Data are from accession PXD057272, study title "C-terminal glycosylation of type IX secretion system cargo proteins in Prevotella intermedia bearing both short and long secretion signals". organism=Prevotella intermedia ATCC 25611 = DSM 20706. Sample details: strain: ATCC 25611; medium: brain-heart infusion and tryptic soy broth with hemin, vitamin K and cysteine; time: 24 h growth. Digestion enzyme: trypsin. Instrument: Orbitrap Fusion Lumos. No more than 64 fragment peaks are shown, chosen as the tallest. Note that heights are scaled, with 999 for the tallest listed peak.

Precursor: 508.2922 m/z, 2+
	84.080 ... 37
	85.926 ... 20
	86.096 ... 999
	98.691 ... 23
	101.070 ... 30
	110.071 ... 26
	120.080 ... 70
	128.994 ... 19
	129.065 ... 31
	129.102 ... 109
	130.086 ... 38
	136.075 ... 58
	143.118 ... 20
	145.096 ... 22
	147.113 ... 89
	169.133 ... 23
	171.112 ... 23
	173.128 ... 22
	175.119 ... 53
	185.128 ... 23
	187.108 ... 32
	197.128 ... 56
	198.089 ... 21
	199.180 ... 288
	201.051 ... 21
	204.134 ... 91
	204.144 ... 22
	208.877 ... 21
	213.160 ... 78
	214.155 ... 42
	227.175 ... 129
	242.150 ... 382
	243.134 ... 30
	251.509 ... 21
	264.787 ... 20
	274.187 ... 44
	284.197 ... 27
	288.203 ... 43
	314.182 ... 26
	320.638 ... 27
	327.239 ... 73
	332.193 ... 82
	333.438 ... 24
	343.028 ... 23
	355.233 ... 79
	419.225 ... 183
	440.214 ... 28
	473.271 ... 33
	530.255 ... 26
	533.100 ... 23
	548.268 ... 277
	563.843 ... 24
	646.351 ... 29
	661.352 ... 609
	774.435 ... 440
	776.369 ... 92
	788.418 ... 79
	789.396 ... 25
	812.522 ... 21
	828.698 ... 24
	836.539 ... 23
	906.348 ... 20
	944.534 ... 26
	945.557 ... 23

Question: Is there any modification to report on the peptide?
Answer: No, there is none to report.

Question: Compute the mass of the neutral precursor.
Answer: 1014.570 Da. Working: subtract the proton mass 1.00728 from the m/z, then multiply by 2.

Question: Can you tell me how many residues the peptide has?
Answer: 10 residues.

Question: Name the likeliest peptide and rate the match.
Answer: AGIILESQGK, probability 0.99

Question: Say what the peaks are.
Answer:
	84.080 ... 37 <immonium K-NH3>
	85.926 ... 20 <?>
	86.096 ... 999 <immonium L/I>
	98.691 ... 23 <?>
	101.070 ... 30 <a2>
	110.071 ... 26 <?>
	120.080 ... 70 <?>
	128.994 ... 19 <?>
	129.065 ... 31 <b2>
	129.102 ... 109 <y1-H2O>
	130.086 ... 38 <y1-NH3>
	136.075 ... 58 <?>
	143.118 ... 20 <internal GI-CO>
	145.096 ... 22 <?>
	147.113 ... 89 <y1>
	169.133 ... 23 <?>
	171.112 ... 23 <internal GI>
	173.128 ... 22 <?>
	175.119 ... 53 <?>
	185.128 ... 23 <?>
	187.108 ... 32 <y2-NH3>
	197.128 ... 56 <?>
	198.089 ... 21 <?>
	199.180 ... 288 <internal II-CO>
	201.051 ... 21 <?>
	204.134 ... 91 <y2>
	204.144 ... 22 <?>
	208.877 ... 21 <?>
	213.160 ... 78 <?>
	214.155 ... 42 <a3>
	227.175 ... 129 <internal II>
	242.150 ... 382 <b3>
	243.134 ... 30 <internal LE>
	251.509 ... 21 <?>
	264.787 ... 20 <?>
	274.187 ... 44 <?>
	284.197 ... 27 <internal GII>
	288.203 ... 43 <?>
	314.182 ... 26 <y3-H2O>
	320.638 ... 27 <?>
	327.239 ... 73 <a4>
	332.193 ... 82 <y3>
	333.438 ... 24 <?>
	343.028 ... 23 <?>
	355.233 ... 79 <b4>
	419.225 ... 183 <y4>
	440.214 ... 28 <?>
	473.271 ... 33 <?>
	530.255 ... 26 <y5-H2O>
	533.100 ... 23 <?>
	548.268 ... 277 <y5>
	563.843 ... 24 <?>
	646.351 ... 29 <?>
	661.352 ... 609 <y6>
	774.435 ... 440 <y7>
	776.369 ... 92 <?>
	788.418 ... 79 <?>
	789.396 ... 25 <?>
	812.522 ... 21 <?>
	828.698 ... 24 <?>
	836.539 ... 23 <?>
	906.348 ... 20 <?>
	944.534 ... 26 <y9>
	945.557 ... 23 <?>

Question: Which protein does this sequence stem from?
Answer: Ancillary SecYEG translocon subunit/Cell division coordinator CpoB TPR domain-containing protein (CTI18_12565, A0A2A6EKK3), residues 182 to 191 (shared; other genes: 8).

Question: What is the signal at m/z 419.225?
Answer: m/z 419.225 represents y4, namely the last 4 residues (SQGK), charge 1+.